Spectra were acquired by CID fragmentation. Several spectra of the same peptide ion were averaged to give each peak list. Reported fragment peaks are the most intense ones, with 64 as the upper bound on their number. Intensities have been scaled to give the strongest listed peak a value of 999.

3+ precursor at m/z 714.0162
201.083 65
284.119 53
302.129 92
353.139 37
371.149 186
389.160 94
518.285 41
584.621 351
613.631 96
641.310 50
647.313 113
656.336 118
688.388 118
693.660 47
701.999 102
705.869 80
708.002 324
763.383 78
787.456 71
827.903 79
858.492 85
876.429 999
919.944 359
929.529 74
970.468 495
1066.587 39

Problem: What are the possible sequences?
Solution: AETSPEDVGGMHAAVGILTER - almost certain

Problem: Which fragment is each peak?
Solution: 518.285 = y4, 688.388 = y6, 787.456 = y7, 858.492 = y8, 929.529 = y9, 1066.587 = y10, 656.336 = y13^2, 705.869 = y14^2, 763.383 = y15^2, 827.903 = y16^2, 876.429 = y17^2, 919.944 = y18^2, 613.631 = y18^3, 970.468 = y19^2, 647.313 = y19^3, 201.083 = b2, 302.129 = b3, 389.160 = b4, 284.119 = b3-18, 371.149 = b4-18, 708.002 = precursor-18^3